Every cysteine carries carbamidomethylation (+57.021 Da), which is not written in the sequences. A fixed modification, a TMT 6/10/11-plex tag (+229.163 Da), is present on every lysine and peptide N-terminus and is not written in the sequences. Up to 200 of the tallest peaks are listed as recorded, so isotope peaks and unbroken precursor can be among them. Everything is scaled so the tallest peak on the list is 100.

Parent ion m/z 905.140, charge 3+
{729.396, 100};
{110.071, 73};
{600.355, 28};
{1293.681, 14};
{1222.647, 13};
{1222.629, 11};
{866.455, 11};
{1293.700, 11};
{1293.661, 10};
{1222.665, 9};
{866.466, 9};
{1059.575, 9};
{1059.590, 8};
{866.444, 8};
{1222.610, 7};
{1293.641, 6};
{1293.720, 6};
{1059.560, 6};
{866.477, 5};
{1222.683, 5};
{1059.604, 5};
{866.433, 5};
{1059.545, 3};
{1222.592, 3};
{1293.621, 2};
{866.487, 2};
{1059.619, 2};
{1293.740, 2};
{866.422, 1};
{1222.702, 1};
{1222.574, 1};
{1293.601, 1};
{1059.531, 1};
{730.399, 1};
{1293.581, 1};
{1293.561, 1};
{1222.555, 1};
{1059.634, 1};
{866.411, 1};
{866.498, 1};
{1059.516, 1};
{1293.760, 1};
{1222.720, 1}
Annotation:
- 729.396: b4
- 110.071: immonium H
- 600.355: b3
- 1293.681: y11
- 1222.647: y10
- 866.455: b5
- 1059.575: y9
- 730.399: b4 iso1
Proposed sequence: EIQEHLNAQQAYELQVSNLTR
ID confidence: 90%
Backbone bonds with an ion: 6 of 20 | Source protein: Fused (MGAL_10B022898, A0A8B6E5F5) | Position in protein: 994-1014 | Species: Mytilus galloprovincialis

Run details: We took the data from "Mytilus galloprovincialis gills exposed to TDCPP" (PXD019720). The material is from Mytilus galloprovincialis. The sample: run type: fraction series; material: gills; mixed conditions: control, solvent control (acetone) and TDCPP 10 µg/L at 7 and 28 days; extract: high pH reversed-phase peptide fraction; fraction: fraction 4. Proteins were subjected to digestion with trypsin. The spectra were recorded on LTQ Orbitrap Elite.